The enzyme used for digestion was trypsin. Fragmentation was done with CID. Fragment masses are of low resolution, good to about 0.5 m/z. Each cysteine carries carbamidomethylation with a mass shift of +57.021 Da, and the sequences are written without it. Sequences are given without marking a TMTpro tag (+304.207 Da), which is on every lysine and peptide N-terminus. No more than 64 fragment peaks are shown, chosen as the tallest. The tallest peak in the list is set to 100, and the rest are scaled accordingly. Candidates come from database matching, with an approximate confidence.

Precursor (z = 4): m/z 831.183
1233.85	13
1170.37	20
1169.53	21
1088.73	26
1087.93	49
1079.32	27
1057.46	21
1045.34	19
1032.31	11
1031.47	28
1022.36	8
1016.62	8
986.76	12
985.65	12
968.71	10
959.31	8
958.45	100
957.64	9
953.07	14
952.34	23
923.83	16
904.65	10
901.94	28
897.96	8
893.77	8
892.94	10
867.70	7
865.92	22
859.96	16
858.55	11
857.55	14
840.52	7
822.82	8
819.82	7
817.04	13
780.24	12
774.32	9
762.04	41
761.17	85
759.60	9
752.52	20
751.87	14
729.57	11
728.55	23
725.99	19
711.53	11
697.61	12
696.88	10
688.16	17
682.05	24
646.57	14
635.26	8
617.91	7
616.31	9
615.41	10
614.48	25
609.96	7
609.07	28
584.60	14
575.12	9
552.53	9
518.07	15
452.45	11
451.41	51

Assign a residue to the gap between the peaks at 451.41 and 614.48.
The residue mass of tyrosine (Y) is 163.06, which matches the gap of 163.07.

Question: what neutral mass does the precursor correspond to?
M = (m/z − 1.00728) × 4 = 3320.703 Da.

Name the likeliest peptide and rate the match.
YHGDSVASLGTQPDLGSALYQENYK
Certainty: 99%
Also possible: none

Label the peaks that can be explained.
- b12^2, 761.17
- y1, 451.41
- b19^2, 1087.93
- b18^2, 1031.47
- y2, 614.48
- y3, 728.55
- b16^2 or y24^3, 952.34
- b20^2, 1169.53
- b15^2, 923.83
- b7^2, 518.07
- b10^2, 646.57
- y4, 857.55
- y5, 985.65
- y1 isotope, 452.45
- y3 isotope, 729.57
- y2 isotope, 615.41
- b11^2, 696.88
- y4-17, 840.52
- b9^2, 617.91